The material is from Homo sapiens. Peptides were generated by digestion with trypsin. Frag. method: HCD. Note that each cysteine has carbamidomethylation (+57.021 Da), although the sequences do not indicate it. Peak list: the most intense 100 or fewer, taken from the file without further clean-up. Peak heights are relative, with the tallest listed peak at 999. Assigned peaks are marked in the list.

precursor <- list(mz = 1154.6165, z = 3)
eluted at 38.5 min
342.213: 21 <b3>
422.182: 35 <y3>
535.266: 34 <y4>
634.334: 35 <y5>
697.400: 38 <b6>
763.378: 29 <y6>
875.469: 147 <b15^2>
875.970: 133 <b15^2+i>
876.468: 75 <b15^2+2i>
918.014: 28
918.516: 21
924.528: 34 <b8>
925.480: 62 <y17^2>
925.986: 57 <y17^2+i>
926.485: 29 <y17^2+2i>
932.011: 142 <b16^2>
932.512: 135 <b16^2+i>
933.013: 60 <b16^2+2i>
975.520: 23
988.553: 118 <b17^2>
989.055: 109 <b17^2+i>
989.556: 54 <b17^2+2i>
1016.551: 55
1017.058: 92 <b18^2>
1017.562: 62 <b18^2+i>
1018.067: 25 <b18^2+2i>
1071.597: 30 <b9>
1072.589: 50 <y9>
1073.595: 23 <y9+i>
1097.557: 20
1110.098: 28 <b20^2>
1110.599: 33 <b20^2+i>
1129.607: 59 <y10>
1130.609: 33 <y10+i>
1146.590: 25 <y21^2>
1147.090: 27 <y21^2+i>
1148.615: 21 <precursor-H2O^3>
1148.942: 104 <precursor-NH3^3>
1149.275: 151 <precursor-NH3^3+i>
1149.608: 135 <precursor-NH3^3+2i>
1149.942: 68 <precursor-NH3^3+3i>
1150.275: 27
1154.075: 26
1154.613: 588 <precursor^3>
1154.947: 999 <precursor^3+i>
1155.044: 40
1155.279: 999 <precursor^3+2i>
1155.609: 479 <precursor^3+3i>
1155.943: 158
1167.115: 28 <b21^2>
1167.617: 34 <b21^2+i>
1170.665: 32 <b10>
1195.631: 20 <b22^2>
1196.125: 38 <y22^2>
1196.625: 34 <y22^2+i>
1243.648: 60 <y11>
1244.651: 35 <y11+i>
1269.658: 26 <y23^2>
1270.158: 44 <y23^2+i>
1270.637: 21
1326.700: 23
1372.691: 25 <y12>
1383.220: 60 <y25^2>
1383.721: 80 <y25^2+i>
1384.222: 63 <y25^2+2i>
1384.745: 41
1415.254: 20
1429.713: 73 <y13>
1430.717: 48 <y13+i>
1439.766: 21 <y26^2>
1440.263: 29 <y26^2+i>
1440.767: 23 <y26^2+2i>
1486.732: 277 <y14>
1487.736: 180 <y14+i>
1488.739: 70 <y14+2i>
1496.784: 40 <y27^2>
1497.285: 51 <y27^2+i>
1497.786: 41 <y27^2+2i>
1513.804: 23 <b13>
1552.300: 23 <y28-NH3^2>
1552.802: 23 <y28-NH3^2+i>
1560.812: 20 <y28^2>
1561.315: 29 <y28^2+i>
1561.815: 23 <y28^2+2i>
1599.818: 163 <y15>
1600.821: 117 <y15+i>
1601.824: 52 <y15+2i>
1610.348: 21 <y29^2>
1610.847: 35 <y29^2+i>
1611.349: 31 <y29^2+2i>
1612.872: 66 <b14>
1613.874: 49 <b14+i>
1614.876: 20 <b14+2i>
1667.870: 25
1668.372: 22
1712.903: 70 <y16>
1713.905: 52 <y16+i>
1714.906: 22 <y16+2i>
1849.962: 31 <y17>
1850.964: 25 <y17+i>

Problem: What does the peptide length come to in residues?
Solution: A total of 31 residues.

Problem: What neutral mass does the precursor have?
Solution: 3460.828 Da = 3 × (m/z − 1.00728).

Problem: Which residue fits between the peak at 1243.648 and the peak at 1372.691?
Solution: Gap 129.043: glutamate (E), residue mass 129.043.

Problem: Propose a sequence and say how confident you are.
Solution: KNVQNINLFVVDEVHLIGGENGPVLEVICSR
ID confidence: 0.99

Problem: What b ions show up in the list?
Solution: b3, b6, b8, b9, b10, b13, b14, b15, b16, b17, b18, b20, b21 and b22.